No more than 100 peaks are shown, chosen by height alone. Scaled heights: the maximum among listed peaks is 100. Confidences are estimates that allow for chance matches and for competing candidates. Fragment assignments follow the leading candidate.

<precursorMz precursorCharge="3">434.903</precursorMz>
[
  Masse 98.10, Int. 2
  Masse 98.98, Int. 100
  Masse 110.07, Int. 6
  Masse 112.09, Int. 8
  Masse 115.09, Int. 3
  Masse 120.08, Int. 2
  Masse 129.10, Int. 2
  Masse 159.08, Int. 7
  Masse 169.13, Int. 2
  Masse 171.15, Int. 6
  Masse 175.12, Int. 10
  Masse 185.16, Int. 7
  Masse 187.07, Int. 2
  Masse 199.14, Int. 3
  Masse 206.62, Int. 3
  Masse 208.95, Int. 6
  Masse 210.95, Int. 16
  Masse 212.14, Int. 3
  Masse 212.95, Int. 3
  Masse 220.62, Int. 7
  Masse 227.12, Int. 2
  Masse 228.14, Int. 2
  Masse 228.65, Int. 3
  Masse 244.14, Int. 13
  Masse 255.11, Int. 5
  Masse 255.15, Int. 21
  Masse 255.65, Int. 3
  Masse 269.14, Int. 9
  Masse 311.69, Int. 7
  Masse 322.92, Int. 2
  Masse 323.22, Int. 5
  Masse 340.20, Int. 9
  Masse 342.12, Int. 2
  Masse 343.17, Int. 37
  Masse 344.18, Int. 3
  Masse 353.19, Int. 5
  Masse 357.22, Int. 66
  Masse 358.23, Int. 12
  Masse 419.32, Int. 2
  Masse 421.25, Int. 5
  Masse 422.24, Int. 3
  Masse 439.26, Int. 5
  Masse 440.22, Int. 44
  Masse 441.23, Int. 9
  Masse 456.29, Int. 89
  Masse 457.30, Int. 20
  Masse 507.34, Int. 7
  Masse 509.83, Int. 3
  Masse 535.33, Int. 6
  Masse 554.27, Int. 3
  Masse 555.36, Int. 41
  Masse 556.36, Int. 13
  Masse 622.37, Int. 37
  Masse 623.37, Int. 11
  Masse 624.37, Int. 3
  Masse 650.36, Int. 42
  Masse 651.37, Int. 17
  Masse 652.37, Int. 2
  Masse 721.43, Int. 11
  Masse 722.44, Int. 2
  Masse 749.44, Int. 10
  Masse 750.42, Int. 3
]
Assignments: y1 at 175.12; y2 at 342.12; y4 at 554.27; b2 at 187.07; b3 at 343.17; b4 at 440.22; b4^2 at 220.62; b5^2 at 269.14; b6 at 650.36; b7 at 749.44; y2-H3PO4 at 244.14; y3-H3PO4 at 357.22; y4-H3PO4 at 456.29; y4-H3PO4^2 at 228.65; y5-H3PO4 at 555.36; y9-H3PO4^2 at 509.83; a2 at 159.08; a6 at 622.37; a7 at 721.43; int(VV-CO) at 171.15; int(VV) at 199.14; int(AR) at 228.14; Imm-R-NH3 at 112.09; b3 isotope at 344.18; y3-H3PO4 isotope at 358.23; b4 isotope at 441.23; y4-H3PO4 isotope at 457.30; y5-H3PO4 isotope at 556.36; a6 isotope at 623.37; b6 isotope at 651.37; b6 2nd isotope at 652.37; a7 isotope at 722.44
Interpretation: DARPPLVVIS[Phospho]R
P(correct): 99%
Runners-up: none
PTMs: phosphorylation on S10 | Molecular formula: C54H96N17O18P | Explained intensity: 69% | Bond coverage: 8 of 10 | From protein: 3'(2'),5'-bisphosphate nucleotidase CysQ (cysQ, A0AAW8ASS0) | Precursor neutral mass: 1301.687 Da | Order not shown by the fragments: D1-A2, V8-I9

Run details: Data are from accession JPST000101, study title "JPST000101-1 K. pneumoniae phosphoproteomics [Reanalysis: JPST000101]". The sample is from Klebsiella pneumoniae. The sample: extract: phosphopeptide enrichment. The digestion used trypsin. Mass spectrometer: TripleTOF 5600.